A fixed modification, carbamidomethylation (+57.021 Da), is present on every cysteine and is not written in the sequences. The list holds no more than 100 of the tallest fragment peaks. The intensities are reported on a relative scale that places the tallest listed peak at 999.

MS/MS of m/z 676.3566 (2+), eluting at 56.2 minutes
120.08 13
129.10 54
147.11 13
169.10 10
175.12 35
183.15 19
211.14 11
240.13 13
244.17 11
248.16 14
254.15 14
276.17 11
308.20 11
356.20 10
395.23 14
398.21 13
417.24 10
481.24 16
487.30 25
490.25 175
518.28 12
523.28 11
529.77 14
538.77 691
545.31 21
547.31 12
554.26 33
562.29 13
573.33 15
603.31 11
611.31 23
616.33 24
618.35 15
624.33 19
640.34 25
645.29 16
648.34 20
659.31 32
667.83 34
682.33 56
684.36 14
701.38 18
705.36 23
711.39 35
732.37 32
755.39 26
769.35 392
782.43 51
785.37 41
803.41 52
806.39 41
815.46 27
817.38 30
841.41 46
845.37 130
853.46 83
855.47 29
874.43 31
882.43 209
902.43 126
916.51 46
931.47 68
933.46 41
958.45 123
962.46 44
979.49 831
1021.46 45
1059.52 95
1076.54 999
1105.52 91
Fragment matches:
120.08 → immonium F
175.12 → y1
183.15 → internal-PI-CO
211.14 → internal-PI
276.17 → b2
308.20 → internal-PPI
356.20 → b3-NH3
481.24 → y8-H2O(2+)
490.25 → y8(2+)
529.77 → y9-H2O(2+)
538.77 → y9(2+)
554.26 → y4
769.35 → y6
882.43 → y7
962.46 → y8-NH3
979.49 → y8
1059.52 → y9-NH3
1076.54 → y9
Suggested sequence: FKPPISQTYDR
Chance of being right: 99%
Monoisotopic mass: 1350.6932 Da
Mass error: +4.0 ppm
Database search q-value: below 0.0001
Protein: Endoplasmic reticulum retention receptor (BN1205_078160, A0A0F7V030)
Position in protein: 82-92
Protein's organism: Toxoplasma gondii
Residues the ladder does not order: F1-K2, S6-Q7, T8-D10
Likely also present: TEREEAELFTK, 2+, precursor 676.84. Ions: y1 147.11, y2 248.16, y3 395.23, b7 845.37, b8 958.45, b9 1105.52

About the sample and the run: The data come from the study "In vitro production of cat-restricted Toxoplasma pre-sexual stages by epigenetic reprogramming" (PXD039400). The study covers Homo sapiens and Toxoplasma gondii RH. Sample conditions: strain: RH AP2XII-1 mAID / AP2XI-2 mAID; material: infected human foreskin fibroblast cells; genotype: AP2XII-1 and AP2XI-2 conditional double knockdown (auxin-inducible degron); treatment: indole-3-acetic acid (AP2 depletion); time: 48 h; medium: DMEM with 10% fetal bovine serum. The peptides come from proteins digested with trypsin. These spectra were measured on Q Exactive HF.